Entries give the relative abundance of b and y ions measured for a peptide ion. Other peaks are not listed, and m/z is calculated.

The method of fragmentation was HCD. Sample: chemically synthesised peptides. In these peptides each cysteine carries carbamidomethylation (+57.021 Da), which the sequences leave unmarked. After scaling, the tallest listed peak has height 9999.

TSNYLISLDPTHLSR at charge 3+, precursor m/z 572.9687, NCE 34
Mz:175.119 | rel_int:823 | annotation:y1
Mz:189.087 | rel_int:1008 | annotation:b2
Mz:256.651 | rel_int:595 | annotation:y4^2+
Mz:262.151 | rel_int:630 | annotation:y2
Mz:303.130 | rel_int:585 | annotation:b3
Mz:307.174 | rel_int:343 | annotation:y5^2+
Mz:355.701 | rel_int:3547 | annotation:y6^2+
Mz:375.235 | rel_int:965 | annotation:y3
Mz:413.214 | rel_int:1354 | annotation:y7^2+
Mz:466.193 | rel_int:962 | annotation:b4
Mz:469.756 | rel_int:928 | annotation:y8^2+
Mz:512.294 | rel_int:1164 | annotation:y4
Mz:513.272 | rel_int:2470 | annotation:y9^2+
Mz:569.814 | rel_int:1615 | annotation:y10^2+
Mz:579.277 | rel_int:309 | annotation:b5
Mz:613.342 | rel_int:837 | annotation:y5
Mz:626.356 | rel_int:970 | annotation:y11^2+
Mz:710.394 | rel_int:9999 | annotation:y6
Mz:825.421 | rel_int:3340 | annotation:y7
Mz:938.505 | rel_int:1238 | annotation:y8
Mz:1025.537 | rel_int:4397 | annotation:y9
Mz:1138.621 | rel_int:1324 | annotation:y10
Mz:1251.706 | rel_int:448 | annotation:y11

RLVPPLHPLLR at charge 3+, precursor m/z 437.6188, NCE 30
Mz:175.119 | rel_int:804 | annotation:y1
Mz:233.660 | rel_int:1274 | annotation:b4^2+
Mz:249.674 | rel_int:907 | annotation:y4^2+
Mz:270.192 | rel_int:60 | annotation:b2
Mz:282.187 | rel_int:390 | annotation:b5^2+
Mz:288.203 | rel_int:291 | annotation:y2
Mz:318.203 | rel_int:978 | annotation:y5^2+
Mz:369.261 | rel_int:2413 | annotation:b3
Mz:401.287 | rel_int:449 | annotation:y3
Mz:407.258 | rel_int:767 | annotation:b7^2+
Mz:466.314 | rel_int:283 | annotation:b4
Mz:471.798 | rel_int:361 | annotation:y8^2+
Mz:498.340 | rel_int:9999 | annotation:y4
Mz:512.327 | rel_int:115 | annotation:b9^2+
Mz:563.366 | rel_int:117 | annotation:b5
Mz:635.399 | rel_int:1335 | annotation:y5
Mz:676.450 | rel_int:6845 | annotation:b6
Mz:748.483 | rel_int:255 | annotation:y6
Mz:813.509 | rel_int:343 | annotation:b7
Mz:845.536 | rel_int:259 | annotation:y7
Mz:942.588 | rel_int:95 | annotation:y8

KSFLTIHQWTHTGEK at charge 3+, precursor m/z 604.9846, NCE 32
Mz:147.113 | rel_int:4731 | annotation:y1
Mz:216.134 | rel_int:1260 | annotation:b2
Mz:276.155 | rel_int:620 | annotation:y2
Mz:333.177 | rel_int:2742 | annotation:y3
Mz:363.203 | rel_int:445 | annotation:b3
Mz:414.242 | rel_int:672 | annotation:b7^2+
Mz:434.225 | rel_int:3431 | annotation:y4
Mz:478.272 | rel_int:1369 | annotation:b8^2+
Mz:493.738 | rel_int:467 | annotation:y8^2+
Mz:562.268 | rel_int:4304 | annotation:y9^2+
Mz:571.283 | rel_int:2899 | annotation:y5
Mz:577.334 | rel_int:478 | annotation:b5
Mz:618.810 | rel_int:936 | annotation:y10^2+
Mz:669.333 | rel_int:2255 | annotation:y11^2+
Mz:690.419 | rel_int:1444 | annotation:b6
Mz:725.875 | rel_int:2700 | annotation:y12^2+
Mz:769.399 | rel_int:457 | annotation:b13^2+
Mz:799.410 | rel_int:4708 | annotation:y13^2+
Mz:827.477 | rel_int:2141 | annotation:b7
Mz:833.920 | rel_int:3006 | annotation:b14^2+
Mz:842.926 | rel_int:9999 | annotation:y14^2+
Mz:858.410 | rel_int:5569 | annotation:y7
Mz:955.536 | rel_int:380 | annotation:b8
Mz:986.469 | rel_int:3328 | annotation:y8
Mz:1123.528 | rel_int:3158 | annotation:y9
Mz:1236.612 | rel_int:839 | annotation:y10
Mz:1337.660 | rel_int:731 | annotation:y11

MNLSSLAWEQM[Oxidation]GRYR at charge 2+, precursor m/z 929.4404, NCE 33
Mz:175.119 | rel_int:4314 | annotation:y1
Mz:246.091 | rel_int:9999 | annotation:b2
Mz:338.182 | rel_int:2178 | annotation:y2
Mz:359.175 | rel_int:4152 | annotation:b3
Mz:446.207 | rel_int:1874 | annotation:b4
Mz:551.305 | rel_int:1494 | annotation:y4
Mz:571.264 | rel_int:702 | annotation:y8^2+
Mz:646.323 | rel_int:965 | annotation:b6
Mz:717.360 | rel_int:1527 | annotation:b7
Mz:826.399 | rel_int:1543 | annotation:y6
Mz:903.439 | rel_int:1019 | annotation:b8
Mz:1032.482 | rel_int:743 | annotation:b9

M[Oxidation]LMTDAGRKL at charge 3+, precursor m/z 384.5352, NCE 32
Mz:132.102 | rel_int:3508 | annotation:y1
Mz:237.163 | rel_int:1254 | annotation:y4^2+
Mz:260.197 | rel_int:954 | annotation:y2
Mz:261.127 | rel_int:1207 | annotation:b2
Mz:272.682 | rel_int:8041 | annotation:y5^2+
Mz:330.195 | rel_int:1473 | annotation:y6^2+
Mz:380.719 | rel_int:2905 | annotation:y7^2+
Mz:416.298 | rel_int:720 | annotation:y3
Mz:446.239 | rel_int:630 | annotation:y8^2+
Mz:473.319 | rel_int:7226 | annotation:y4
Mz:544.357 | rel_int:9999 | annotation:y5
Mz:659.383 | rel_int:7021 | annotation:y6
Mz:760.431 | rel_int:6777 | annotation:y7